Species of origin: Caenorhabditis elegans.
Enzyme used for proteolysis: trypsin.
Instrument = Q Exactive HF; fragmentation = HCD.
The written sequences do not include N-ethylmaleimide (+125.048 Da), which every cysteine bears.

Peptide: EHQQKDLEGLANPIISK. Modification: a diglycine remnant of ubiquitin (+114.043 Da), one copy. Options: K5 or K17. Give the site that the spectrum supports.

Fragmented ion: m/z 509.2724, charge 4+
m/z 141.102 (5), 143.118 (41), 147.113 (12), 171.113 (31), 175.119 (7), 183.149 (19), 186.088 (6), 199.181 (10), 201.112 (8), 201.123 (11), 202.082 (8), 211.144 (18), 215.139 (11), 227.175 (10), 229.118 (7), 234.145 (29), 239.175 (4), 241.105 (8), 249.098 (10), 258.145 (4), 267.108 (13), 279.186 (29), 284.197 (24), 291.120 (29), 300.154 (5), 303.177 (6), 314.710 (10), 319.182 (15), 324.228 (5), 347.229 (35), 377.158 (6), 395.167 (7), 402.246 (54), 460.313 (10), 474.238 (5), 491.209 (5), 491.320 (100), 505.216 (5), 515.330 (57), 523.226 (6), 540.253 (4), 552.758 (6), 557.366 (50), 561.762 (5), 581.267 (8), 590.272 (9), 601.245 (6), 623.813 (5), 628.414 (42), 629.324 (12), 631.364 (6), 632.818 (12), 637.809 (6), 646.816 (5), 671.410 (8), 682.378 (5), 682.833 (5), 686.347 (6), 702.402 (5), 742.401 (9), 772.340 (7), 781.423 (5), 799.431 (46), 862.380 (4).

site: K5 | peptide: EHQQK[+114.0429]DLEGLANPIISK. The evidence from y2 at 234.145, y3 at 347.229 and y5 at 557.366 fits K5 and not K17.

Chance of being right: 99%
Annotation: 147.113 y1, 234.145 y2, 249.098 b2-H2O, 267.108 b2, 279.186 y5 2+, 300.154 int LEG, 324.228 int PII, 347.229 y3, 377.158 b3-H2O, 395.167 b3, 460.313 y4, 505.216 b4-H2O, 523.226 b4, 552.758 b8-H2O 2+, 557.366 y5, 561.762 b8 2+, 581.267 b9-H2O 2+, 590.272 b9 2+, 637.809 b10-H2O 2+, 646.816 b10 2+, 671.410 y6, 862.380 b6-H2O